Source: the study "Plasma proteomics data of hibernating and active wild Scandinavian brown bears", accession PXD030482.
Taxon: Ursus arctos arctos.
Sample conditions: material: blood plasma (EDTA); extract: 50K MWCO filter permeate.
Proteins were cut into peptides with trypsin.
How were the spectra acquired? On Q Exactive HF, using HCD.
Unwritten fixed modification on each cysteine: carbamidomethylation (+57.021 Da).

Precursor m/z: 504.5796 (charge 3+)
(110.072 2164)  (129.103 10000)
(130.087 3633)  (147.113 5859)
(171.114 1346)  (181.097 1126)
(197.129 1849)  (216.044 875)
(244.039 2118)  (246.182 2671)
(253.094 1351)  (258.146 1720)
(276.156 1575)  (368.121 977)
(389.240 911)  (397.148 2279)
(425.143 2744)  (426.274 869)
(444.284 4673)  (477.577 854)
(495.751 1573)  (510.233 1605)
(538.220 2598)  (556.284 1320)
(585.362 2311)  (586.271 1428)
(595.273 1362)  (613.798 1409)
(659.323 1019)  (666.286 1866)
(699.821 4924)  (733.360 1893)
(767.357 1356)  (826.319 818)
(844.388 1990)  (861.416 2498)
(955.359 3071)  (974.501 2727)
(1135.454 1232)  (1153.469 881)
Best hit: LGDDHLQCEPTVK, probability 99%
Formula: C63H102N18O23S
Error: +5.5 ppm
Bonds covered: 10 of 12
Residues whose order the peaks leave open: C8-E9, P10-T11
Explained peaks: {"immonium H": 110.072, "y1-H2O": 129.103, "y1-NH3": 130.087, "y1": 147.113, "b2": 171.114, "y2": 246.182, "int. DH": 253.094, "a3": 258.146, "int. DDH": 368.121, "int. GDDH": 425.143, "y4-H2O": 426.274, "y4": 444.284, "y9^2+": 556.284, "y10^2+": 613.798, "y12^2+": 699.821, "y6": 733.360, "y7-NH3": 844.388, "y7": 861.416, "y8": 974.501}